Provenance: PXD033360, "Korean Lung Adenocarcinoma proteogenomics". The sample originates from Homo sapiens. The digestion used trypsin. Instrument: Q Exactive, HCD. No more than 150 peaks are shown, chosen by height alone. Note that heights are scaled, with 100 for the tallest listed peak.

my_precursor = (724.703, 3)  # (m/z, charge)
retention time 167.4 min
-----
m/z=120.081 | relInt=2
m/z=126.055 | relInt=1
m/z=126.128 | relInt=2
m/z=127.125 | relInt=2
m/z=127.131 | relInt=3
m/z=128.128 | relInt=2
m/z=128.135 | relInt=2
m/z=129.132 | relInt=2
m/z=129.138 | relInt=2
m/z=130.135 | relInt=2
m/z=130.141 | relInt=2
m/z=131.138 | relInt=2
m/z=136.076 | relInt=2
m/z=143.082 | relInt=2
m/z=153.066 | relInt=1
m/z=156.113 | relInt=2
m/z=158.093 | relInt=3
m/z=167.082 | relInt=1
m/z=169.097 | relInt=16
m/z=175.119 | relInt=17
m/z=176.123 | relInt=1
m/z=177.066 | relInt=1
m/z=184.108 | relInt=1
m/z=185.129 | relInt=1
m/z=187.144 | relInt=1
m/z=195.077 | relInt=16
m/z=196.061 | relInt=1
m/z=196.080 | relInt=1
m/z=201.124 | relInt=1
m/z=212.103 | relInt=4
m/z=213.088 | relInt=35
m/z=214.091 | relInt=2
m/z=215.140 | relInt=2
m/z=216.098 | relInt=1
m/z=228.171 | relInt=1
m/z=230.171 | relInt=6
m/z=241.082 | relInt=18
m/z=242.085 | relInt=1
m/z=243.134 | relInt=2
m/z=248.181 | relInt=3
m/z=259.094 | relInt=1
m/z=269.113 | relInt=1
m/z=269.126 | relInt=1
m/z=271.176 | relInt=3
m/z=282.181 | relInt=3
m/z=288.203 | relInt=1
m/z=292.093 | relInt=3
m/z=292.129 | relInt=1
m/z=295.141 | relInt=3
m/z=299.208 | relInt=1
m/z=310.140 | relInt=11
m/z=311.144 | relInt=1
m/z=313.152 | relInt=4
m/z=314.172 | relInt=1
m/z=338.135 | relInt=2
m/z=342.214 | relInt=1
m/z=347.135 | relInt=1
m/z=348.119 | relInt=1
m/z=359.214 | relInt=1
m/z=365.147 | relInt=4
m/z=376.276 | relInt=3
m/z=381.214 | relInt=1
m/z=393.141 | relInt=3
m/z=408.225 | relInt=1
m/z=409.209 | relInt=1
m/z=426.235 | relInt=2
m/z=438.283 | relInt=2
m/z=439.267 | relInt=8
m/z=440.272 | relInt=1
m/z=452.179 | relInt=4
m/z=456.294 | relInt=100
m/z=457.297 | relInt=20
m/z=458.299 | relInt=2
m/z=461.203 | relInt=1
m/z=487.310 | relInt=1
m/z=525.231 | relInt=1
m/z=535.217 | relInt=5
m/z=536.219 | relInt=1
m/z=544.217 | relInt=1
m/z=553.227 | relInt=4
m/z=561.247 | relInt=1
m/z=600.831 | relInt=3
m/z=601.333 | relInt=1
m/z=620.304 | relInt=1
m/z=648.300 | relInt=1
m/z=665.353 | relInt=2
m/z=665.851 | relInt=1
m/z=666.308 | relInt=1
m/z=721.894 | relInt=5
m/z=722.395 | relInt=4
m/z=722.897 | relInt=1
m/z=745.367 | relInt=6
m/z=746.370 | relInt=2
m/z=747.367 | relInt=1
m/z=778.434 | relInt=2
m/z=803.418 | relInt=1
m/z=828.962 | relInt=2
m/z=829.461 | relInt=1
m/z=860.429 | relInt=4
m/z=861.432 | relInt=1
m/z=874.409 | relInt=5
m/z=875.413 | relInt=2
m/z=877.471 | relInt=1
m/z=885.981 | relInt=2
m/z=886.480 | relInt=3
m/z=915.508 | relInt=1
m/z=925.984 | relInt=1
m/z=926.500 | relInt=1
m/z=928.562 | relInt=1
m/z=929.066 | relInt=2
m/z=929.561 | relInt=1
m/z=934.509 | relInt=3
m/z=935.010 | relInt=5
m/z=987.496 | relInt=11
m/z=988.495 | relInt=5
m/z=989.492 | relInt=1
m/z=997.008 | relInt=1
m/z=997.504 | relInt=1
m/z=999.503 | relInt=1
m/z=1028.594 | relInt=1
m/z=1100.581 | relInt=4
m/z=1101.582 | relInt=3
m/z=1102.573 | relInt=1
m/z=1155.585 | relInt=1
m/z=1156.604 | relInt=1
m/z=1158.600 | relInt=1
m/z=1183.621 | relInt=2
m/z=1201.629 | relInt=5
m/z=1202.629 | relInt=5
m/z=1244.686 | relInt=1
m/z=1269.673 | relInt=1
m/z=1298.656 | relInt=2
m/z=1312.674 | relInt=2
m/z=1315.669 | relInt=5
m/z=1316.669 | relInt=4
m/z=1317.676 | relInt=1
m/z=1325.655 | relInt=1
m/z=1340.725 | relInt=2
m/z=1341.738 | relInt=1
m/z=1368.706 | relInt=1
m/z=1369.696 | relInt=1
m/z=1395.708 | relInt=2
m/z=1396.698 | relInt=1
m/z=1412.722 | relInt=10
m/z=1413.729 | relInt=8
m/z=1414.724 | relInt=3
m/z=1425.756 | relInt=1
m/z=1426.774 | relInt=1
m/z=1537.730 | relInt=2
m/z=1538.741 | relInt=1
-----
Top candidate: [+42.0106]-M[+15.9949]DPNTIIEALRGTMDPALR (90%)
Modified residues: acetylation on the N-terminus and oxidation on M1 | Calculated mass: 2171.0715 Da | Cleavages seen: 11 of 18 | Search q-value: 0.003 | Source protein: Importin-7 (IPO7, O95373) | Species: Homo sapiens
Marked peaks: 126.128 -> tag reporter, 127.125 -> tag reporter, 127.131 -> tag reporter, 128.128 -> tag reporter, 128.135 -> tag reporter, 129.132 -> tag reporter, 129.138 -> tag reporter, 130.135 -> tag reporter, 130.141 -> tag reporter, 131.138 -> tag reporter, 158.093 -> y1-NH3, 169.097 -> PA internal, 175.119 -> y1, 176.123 -> y1+i, 184.108 -> PN-CO internal, 185.129 -> AL internal, 187.144 -> TI-CO internal, 212.103 -> PN internal, 213.088 -> DP internal, 214.091 -> DP internal+i, 215.140 -> TI internal, 216.098 -> NT internal, 241.082 -> b2-CH4SO, 242.085 -> b2-CH4SO+i, 243.134 -> IE internal, 271.176 -> y2-NH3, 282.181 -> PAL internal, 288.203 -> y2, 295.141 -> PNT-H2O internal, 313.152 -> PNT internal, 314.172 -> IEA internal, 338.135 -> b3-CH4SO, 342.214 -> y3-NH3, 426.235 -> PNTI internal, 438.283 -> y4-H2O, 439.267 -> y4-NH3, 440.272 -> y4-NH3+i, 452.179 -> b4-CH4SO, 456.294 -> y4, 457.297 -> y4+i, 458.299 -> y4+2i, 553.227 -> b5-CH4SO, 600.831 -> y11²⁺, 601.333 -> y11²⁺+i, 665.353 -> y12²⁺, 665.851 -> y12²⁺+i, 666.308 -> b6-CH4SO, 721.894 -> y13²⁺, 722.395 -> y13²⁺+i, 722.897 -> y13²⁺+2i, 778.434 -> y14²⁺, 828.962 -> y15²⁺, 829.461 -> y15²⁺+i, 860.429 -> y8, 861.432 -> y8+i, 877.471 -> y16-NH3²⁺, 885.981 -> y16²⁺, 886.480 -> y16²⁺+i, 934.509 -> y17²⁺, 935.010 -> y17²⁺+i, 1183.621 -> y11-NH3, 1425.756 -> y13-NH3